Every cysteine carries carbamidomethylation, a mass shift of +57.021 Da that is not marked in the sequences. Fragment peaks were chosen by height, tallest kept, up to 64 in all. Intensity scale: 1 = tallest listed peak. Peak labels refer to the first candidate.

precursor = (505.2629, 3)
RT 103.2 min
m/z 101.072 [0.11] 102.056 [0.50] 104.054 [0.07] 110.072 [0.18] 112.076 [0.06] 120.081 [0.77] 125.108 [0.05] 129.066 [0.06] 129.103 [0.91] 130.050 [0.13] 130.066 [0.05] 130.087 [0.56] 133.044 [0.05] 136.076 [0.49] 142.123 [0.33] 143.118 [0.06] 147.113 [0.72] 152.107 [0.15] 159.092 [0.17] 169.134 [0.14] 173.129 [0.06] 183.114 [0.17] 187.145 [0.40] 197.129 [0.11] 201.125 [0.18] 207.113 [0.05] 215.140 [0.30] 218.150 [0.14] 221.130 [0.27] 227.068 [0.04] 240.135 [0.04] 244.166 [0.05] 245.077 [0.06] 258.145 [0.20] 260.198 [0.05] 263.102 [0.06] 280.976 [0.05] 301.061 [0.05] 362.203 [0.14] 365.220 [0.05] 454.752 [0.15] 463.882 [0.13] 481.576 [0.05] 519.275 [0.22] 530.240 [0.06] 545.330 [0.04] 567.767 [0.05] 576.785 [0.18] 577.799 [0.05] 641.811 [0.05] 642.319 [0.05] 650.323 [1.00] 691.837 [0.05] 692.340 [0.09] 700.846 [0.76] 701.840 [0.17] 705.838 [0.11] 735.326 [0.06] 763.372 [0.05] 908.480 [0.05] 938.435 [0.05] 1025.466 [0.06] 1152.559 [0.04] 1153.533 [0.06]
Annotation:
* 147.113 = y1+
* 908.480 = y7+
* 454.752 = y7++
* 519.275 = y8++
* 650.323 = y10++
* 700.846 = y11++
* 215.140 = b2+
* 362.203 = b3+
* 1152.559 = b9+
* 576.785 = b9++
* 129.103 = y1-H2O+
* 130.087 = y1-NH3+
* 258.145 = y2-NH3+
* 641.811 = y10-NH3++
* 691.837 = y11-H2O++
* 692.340 = y11-NH3++
* 197.129 = b2-H2O+
* 187.145 = a2+
* 173.129 = internal IS-CO
* 183.114 = internal IS-H2O
* 201.125 = internal IS
* 227.068 = internal DE-H2O
* 245.077 = internal DE
* 263.102 = internal FD
* 101.072 = immonium Q
* 102.056 = immonium E
* 120.081 = immonium F
* 136.076 = immonium Y
* 642.319 = y10-NH3++ isotope
Matches: {"LTFDEYRNISQK": 0.99}
Modified residues: none
Matched intensity: 73%
Backbone bonds with an ion: 7 of 11
Protein match: Annexin A3 (ANXA3, P12429)
Order not shown by the fragments: Y6-I9, S10-Q11

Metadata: Sample from Homo sapiens. The sample: material: colorectal tissue, microdissected cells (FFPE); clinical group: adenoma. Protease used: trypsin. For these spectra the fragmentation method was HCD.